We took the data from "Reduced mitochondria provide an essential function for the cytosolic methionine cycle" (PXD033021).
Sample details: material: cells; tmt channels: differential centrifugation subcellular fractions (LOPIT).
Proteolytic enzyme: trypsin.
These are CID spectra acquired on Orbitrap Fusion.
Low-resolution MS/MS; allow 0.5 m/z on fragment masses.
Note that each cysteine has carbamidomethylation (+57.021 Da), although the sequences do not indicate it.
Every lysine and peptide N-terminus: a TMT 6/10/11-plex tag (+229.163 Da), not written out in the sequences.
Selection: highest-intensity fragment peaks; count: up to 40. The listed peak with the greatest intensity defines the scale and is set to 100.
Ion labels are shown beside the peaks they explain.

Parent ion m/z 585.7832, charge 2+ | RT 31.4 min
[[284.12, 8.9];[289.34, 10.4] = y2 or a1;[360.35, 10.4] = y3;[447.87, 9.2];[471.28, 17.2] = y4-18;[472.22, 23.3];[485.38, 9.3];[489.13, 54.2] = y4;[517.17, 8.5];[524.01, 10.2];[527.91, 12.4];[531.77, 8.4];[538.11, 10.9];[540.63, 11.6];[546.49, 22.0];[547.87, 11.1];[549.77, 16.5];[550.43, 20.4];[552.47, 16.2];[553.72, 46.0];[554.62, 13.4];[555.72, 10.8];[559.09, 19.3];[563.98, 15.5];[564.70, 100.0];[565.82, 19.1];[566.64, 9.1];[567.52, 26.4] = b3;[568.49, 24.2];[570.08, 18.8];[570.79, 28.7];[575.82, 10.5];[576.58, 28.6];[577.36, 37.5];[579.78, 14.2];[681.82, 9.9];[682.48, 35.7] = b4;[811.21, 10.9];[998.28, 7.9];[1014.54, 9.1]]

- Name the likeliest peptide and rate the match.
  SSYDEANR
Confidence: 98%

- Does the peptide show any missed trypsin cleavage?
  None present.

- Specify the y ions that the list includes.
  y3 and y4.